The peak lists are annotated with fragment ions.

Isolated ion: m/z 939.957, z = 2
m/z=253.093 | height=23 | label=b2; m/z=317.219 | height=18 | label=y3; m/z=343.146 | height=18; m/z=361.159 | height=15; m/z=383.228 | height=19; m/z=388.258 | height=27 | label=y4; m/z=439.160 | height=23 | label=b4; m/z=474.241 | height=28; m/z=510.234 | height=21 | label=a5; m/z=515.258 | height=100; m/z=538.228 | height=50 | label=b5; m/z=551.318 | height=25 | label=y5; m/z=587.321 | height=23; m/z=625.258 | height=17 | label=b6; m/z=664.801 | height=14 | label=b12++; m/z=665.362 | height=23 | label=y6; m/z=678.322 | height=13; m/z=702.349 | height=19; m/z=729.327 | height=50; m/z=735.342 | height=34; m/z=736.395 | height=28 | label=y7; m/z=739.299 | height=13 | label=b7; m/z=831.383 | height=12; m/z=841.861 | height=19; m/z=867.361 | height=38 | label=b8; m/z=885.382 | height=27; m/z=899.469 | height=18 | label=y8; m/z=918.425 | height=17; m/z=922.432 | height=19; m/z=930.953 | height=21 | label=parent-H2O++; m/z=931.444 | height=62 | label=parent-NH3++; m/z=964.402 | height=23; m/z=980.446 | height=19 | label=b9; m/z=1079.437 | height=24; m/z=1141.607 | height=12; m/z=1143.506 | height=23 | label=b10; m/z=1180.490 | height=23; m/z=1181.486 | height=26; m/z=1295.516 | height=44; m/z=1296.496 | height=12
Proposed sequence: DHADVSNQLYANYAIGK (confidence 99%)
PTMs: none
Molecular formula: C82H123N23O28
Calculated monoisotopic mass: 1877.8908 Da
Bonds covered: 12 of 16
Stretches of unproven order: D1-H2, A3-D4, I15-K17

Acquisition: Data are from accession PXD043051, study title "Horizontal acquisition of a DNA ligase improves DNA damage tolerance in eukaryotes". The sample analysed here came from Adineta vaga. The sample: material: whole animal soluble protein extract. The protease used was trypsin. Instrument | timsTOF Pro.